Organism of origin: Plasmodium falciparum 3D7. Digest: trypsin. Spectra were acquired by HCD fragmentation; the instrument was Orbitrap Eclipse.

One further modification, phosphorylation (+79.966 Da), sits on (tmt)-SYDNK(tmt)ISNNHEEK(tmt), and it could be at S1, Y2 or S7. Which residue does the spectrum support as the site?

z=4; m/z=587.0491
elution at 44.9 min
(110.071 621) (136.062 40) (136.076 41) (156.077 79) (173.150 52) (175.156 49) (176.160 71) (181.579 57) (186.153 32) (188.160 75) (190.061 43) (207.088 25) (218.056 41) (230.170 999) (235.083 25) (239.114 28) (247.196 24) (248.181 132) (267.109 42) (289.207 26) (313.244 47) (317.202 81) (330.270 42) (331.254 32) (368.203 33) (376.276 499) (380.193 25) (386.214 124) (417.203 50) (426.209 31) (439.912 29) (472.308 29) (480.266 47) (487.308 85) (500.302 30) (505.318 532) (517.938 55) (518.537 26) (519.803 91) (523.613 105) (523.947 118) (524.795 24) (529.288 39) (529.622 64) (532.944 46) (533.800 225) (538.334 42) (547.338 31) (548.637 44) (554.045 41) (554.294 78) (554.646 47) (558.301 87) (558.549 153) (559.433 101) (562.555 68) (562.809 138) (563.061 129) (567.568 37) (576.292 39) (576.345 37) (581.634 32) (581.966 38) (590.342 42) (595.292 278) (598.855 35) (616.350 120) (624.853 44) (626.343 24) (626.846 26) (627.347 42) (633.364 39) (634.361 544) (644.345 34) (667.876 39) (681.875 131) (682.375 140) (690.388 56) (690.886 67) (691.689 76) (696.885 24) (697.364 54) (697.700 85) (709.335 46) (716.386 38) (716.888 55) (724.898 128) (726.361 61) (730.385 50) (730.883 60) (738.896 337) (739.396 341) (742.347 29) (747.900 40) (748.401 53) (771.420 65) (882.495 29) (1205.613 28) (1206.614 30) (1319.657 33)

The evidence from b2 at 480.266, b5(2+) at 533.800 and b3 at 595.292 fits S7 and not Y2. The fragment evidence, b1 at 317.202, b5(2+) at 533.800 and b3 at 595.292, agrees with S7 but not with S1. (tmt)-SYDNK(tmt)IS(ph)NNHEEK(tmt), modified at S7.

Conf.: very strong
Labelled peaks: cleaved tag (230.17) | H immonium (110.07) | y3 (634.36) | y2 (505.32) | y1 (376.28) | b9-H3PO4(2+)+i (739.40) | b9-H3PO4(2+) (738.90) | b3 (595.29) | b5(2+) (533.80) | b8-H3PO4(2+)+i (682.38) | parent-H3PO4(4+)+i (562.81) | b8-H3PO4(2+) (681.88) | parent-H3PO4(4+)+2i (563.06) | y4(2+) (386.21) | y3-H2O (616.35) | y2-H2O (487.31) | b1 (317.20) | parent-H3PO4(4+) (562.56) | y4 (771.42) | b2 (480.27) | b4 (709.34) | b7-H3PO4(2+) (624.85) | int HE (267.11) | b6(2+) (590.34) | Y immonium (136.08) | int NK(tmt) (472.31) | int HE-CO (239.11) | a1 (289.21) | b5-H2O(2+) (524.80)